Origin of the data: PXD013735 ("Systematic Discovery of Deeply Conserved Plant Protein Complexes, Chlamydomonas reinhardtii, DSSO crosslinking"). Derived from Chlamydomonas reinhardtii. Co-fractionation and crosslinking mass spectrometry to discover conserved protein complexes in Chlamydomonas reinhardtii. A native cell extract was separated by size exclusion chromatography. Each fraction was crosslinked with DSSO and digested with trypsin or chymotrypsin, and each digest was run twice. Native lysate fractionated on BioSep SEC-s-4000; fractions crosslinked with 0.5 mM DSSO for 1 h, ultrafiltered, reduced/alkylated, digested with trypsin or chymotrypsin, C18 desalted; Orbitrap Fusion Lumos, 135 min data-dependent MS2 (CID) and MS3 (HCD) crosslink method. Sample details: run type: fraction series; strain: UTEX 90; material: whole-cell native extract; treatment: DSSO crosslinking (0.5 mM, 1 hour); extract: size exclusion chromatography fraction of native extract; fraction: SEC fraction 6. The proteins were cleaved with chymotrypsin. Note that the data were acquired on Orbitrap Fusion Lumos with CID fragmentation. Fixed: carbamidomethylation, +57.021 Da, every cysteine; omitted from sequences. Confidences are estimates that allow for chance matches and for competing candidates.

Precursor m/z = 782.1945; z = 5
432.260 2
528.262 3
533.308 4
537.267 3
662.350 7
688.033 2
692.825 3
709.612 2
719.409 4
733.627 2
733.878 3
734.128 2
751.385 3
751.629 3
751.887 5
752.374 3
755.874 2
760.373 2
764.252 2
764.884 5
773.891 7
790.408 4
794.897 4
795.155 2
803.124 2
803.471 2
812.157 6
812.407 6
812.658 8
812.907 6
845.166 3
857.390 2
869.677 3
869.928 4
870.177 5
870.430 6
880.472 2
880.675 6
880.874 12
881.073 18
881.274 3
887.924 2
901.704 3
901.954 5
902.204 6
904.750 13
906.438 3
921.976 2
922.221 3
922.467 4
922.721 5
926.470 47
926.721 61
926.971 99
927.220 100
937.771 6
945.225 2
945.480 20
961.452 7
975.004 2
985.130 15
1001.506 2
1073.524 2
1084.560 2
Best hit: RILQENPNLKVDEGVDQLEERTEQPADGAETKVW
How sure: low, 60%
Could also be: -
Interpreted peaks:
y3	432.26
y10-H2O++	528.26
y4	533.31
y10++	537.27
y5	662.35
b18+++	688.03
y7	790.41
b24+++	945.48
b17++	975.00
b26+++	1001.51
y10	1073.52